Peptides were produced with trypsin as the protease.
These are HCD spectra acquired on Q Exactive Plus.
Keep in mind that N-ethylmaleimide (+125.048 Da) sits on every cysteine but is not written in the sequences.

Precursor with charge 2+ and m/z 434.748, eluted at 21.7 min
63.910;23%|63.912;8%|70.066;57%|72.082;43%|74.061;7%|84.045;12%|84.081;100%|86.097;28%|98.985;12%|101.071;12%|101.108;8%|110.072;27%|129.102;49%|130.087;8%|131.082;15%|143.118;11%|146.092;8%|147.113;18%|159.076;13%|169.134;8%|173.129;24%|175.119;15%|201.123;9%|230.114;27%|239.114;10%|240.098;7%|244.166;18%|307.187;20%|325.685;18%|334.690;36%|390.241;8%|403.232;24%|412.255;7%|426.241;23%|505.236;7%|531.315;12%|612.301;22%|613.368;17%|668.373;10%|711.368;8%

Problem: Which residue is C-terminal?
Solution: Lysine, written K.

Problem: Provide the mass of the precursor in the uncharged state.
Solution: 867.481 Da; that is (m/z − 1.00728) times 2.

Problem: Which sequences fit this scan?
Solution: SLHTVSPK
Confidence in the match: 90%

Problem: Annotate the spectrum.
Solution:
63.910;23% ?|63.912;8% ?|70.066;57% P immonium|72.082;43% V immonium|74.061;7% T immonium|84.045;12% ?|84.081;100% K-NH3 immonium|86.097;28% L/I immonium|98.985;12% ?|101.071;12% ?|101.108;8% K immonium|110.072;27% H immonium|129.102;49% y1-H2O|130.087;8% y1-NH3|131.082;15% ?|143.118;11% ?|146.092;8% ?|147.113;18% y1|159.076;13% ?|169.134;8% ?|173.129;24% a2|175.119;15% ?|201.123;9% b2|230.114;27% ?|239.114;10% int. HT|240.098;7% ?|244.166;18% y2|307.187;20% ?|325.685;18% y6-H2O 2+|334.690;36% y6 2+|390.241;8% ?|403.232;24% ?|412.255;7% y4-H2O|426.241;23% ?|505.236;7% ?|531.315;12% y5|612.301;22% ?|613.368;17% ?|668.373;10% y6|711.368;8% ?

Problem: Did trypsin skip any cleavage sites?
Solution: There are none.

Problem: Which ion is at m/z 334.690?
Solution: That peak, m/z 334.690, is y6 2+: the last 6 residues (HTVSPK), charge 2+.